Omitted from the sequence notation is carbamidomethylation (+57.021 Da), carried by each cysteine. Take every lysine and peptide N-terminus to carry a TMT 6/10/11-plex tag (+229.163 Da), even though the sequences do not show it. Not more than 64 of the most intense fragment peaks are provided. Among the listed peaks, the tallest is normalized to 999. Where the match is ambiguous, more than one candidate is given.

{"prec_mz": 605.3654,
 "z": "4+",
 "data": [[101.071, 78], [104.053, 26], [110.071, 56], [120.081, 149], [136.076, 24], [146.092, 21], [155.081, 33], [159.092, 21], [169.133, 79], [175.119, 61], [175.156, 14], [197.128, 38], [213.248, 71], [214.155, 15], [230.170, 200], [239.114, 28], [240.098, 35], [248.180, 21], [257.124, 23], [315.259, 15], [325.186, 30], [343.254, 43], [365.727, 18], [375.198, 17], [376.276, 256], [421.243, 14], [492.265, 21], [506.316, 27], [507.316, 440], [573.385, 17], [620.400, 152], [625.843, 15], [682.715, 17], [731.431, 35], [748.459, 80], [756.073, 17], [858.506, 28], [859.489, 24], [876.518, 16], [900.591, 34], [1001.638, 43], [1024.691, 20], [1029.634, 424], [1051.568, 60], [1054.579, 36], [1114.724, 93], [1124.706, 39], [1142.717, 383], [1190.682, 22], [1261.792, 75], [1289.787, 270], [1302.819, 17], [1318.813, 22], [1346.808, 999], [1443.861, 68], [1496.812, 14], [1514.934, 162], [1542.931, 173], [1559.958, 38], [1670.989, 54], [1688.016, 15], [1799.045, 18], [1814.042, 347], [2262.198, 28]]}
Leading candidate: IAKEEIFGPVQQIMK (secure)
PTMs: only the fixed ones
Precursor mass error: +0.0 ppm
Share of listed intensity explained: 80%
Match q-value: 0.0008
From protein: Aldehyde dehydrogenase 1A1 (ALDH1A1, P00352)
Residues: 396-410
Organism: Homo sapiens
Neutral mass: 2417.432 Da
Marked peaks: 376.28 [y1 +K], 507.32 [y2 +M], 620.40 [y3 +I], 748.46 [y4 +Q], 876.52 [y5 +Q], 343.25 [b1 +I], 900.59 [b4 +AKE], 1029.63 [b5 +E], 1142.72 [b6 +I], 1289.79 [b7 +F], 1346.81 [b8 +G], 1443.86 [b9 +P], 1542.93 [b10 +V], 1670.99 [b11 +Q], 1799.05 [b12 +Q], 731.43 [y4-NH3], 859.49 [y5-NH3], 506.32 [b5-H2O++], 1124.71 [b6-H2O], 315.26 [a1], 1001.64 [a5], 1114.72 [a6], 1261.79 [a7], 1318.81 [a8], 1514.93 [a10], 155.08 [GP internal], 169.13 [PV-CO internal], 197.13 [PV internal], 257.12 [QQ internal], 325.19 [PVQ internal], 101.07 [imm. Q], 104.05 [imm. M], 120.08 [imm. F], 230.17 [tag ion]

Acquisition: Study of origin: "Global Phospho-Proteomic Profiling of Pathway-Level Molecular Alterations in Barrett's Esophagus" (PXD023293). Organism of origin: Homo sapiens. Experimental condition: material: esophageal biopsy; multiplexed: Barrett's esophagus, paired adjacent normal and non-Barrett's control biopsies. Protease used: trypsin. Measured on Q Exactive HF-X. Fragment m/z values are singly charged equivalents where a charge could be assigned, and as recorded otherwise.